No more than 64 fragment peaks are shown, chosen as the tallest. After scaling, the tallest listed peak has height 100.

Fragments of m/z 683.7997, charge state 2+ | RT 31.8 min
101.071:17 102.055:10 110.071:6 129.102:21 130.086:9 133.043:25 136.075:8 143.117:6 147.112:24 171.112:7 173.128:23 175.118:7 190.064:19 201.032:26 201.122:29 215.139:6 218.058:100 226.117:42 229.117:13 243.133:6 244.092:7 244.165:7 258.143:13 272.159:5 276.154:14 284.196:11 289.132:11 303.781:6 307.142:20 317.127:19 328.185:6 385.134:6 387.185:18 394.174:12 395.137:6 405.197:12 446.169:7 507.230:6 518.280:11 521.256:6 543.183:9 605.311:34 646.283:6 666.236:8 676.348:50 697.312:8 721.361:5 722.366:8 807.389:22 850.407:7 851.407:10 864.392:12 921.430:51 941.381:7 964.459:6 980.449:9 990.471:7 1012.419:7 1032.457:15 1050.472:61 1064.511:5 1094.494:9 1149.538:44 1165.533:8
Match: GC[Carbamidomethyl]VENMASLEEK
Estimated confidence: confident, 99%
Modified residues: carbamidomethylation on C2 | Mass error: -4.1 ppm | Intensity explained: 68% | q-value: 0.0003 | Protein: Tropomyosin-1-like (LOC116306804, A0A6P8J419) | Location: 163-174
Peak annotations:
147.11 → y1
276.15 → y2
405.20 → y3
518.28 → y4
605.31 → y5
676.35 → y6
807.39 → y7
921.43 → y8
1050.47 → y9
1149.54 → y10
218.06 → b2
317.13 → b3
446.17 → b4
129.10 → y1-H2O
130.09 → y1-NH3
258.14 → y2-H2O
387.19 → y3-H2O
1032.46 → y9-H2O
646.28 → y11-H2O++
543.18 → b5-NH3
190.06 → a2
289.13 → a3
173.13 → int SL-CO
201.12 → int SL
215.14 → int LE-CO
229.12 → int VE
243.13 → int LE
244.09 → int EN
272.16 → int ASL
102.06 → E immonium
133.04 → C(cam) immonium

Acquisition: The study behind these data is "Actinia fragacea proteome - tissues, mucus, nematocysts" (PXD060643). This one is from Actinia fragacea. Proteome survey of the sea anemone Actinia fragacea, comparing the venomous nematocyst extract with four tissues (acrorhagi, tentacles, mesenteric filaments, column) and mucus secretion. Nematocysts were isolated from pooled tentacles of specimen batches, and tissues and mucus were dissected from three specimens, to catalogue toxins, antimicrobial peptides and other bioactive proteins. Recorded for this sample: extract: SDT buffer protein extract, trypsin digest. For digestion, trypsin was used. Acquisition details: instrument Q Exactive HF, fragmentation HCD.